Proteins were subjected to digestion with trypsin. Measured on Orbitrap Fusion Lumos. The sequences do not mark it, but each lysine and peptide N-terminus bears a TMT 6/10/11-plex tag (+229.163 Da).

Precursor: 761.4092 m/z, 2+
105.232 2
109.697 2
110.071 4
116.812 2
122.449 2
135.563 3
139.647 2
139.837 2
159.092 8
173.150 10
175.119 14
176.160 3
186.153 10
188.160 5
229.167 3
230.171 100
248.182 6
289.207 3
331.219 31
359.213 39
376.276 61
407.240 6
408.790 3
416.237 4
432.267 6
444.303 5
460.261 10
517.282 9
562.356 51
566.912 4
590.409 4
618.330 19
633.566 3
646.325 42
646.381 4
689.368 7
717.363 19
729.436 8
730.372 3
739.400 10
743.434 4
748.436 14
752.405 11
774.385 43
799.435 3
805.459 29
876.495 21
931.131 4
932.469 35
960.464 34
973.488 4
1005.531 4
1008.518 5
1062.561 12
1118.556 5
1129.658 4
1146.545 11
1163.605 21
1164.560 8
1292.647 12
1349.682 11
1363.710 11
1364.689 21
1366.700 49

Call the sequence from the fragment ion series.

The precursor at m/z 761.4092, charge 2+, has a neutral mass of 1520.804 Da.

y series, C-terminal residue first, counted from water plus a proton (19.018):
y1 376.276: +357.258 = K(+229.16)
y2 562.356: +186.080 = W
y3 748.436: +186.080 = W
y4 805.459: +57.023 = G
y5 876.495: +71.036 = A
y6 1005.531: +129.036 = E
y7 1062.561: +57.030 = G
y8 1163.605: +101.044 = T
Difference between MH+ and the last y ion: 358.21 = E with the terminal +229.16

In the b series, reading runs from the N-terminus and begins at a proton (1.007):
b1 359.213: +358.206 = E with the terminal +229.16
b2 460.261: +101.048 = T
b3 517.282: +57.021 = G
b4 646.325: +129.043 = E
b5 717.363: +71.038 = A
b6 774.385: +57.022 = G
b7 960.464: +186.079 = W
b8 1146.545: +186.081 = W
Step from the last b ion to MH+ less water: 357.26 = K(+229.16)

Spectrum assigned to ETGEAGWWK (calc. 1520.803 Da).

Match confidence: 99%
Labelled peaks: 159.092 (imm(W)), 230.171 (intact tag), 331.219 (a1), 359.213 (b1), 376.276 (y1), 432.267 (a2), 460.261 (b2), 517.282 (b3), 562.356 (y2), 618.330 (a4), 646.325 (b4), 689.368 (a5), 717.363 (b5), 748.436 (y3), 752.405 (p-H2O²⁺), 774.385 (b6), 805.459 (y4), 876.495 (y5), 932.469 (a7), 960.464 (b7), 1005.531 (y6), 1062.561 (y7), 1118.556 (a8), 1146.545 (b8), 1163.605 (y8)